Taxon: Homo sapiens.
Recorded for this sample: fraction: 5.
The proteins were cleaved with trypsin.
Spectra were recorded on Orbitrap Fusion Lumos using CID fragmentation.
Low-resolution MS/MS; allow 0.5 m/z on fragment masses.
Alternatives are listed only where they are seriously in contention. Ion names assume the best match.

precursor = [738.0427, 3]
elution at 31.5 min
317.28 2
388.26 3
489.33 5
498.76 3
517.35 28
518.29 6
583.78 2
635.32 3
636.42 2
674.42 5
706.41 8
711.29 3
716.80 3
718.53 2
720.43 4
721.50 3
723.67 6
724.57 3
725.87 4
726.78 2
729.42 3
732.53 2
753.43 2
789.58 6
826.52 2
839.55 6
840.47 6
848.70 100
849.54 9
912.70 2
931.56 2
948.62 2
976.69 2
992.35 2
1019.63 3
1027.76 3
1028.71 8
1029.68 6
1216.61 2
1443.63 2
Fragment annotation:
635.32 y6
1216.61 y12
848.70 y16++
948.62 y18++ +AE
317.28 b1 +(tmt)-S
388.26 b2 +A
517.35 b3 +E
498.76 b7++
583.78 b9++ +LG
789.58 b13++
1019.63 b18++
489.33 a3
518.29 b3 iso1
Ranked matches:
1. (tmt)-SAEPRPELGPGQETGTNSR, probability 99%
PTMs: a TMT 6/10/11-plex tag on the N-terminus | Elemental formula: C88[13C]4H151N28[15N]O34 | Theoretical neutral mass: 2211.1083 Da | Precursor mass error: -0.9 ppm | Cleavages seen: 7 of 18 | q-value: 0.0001 | From protein: Microtubule cross-linking factor 1 (MTCL1, Q9Y4B5) | Position in protein: 1791-1809 | Taxon: Homo sapiens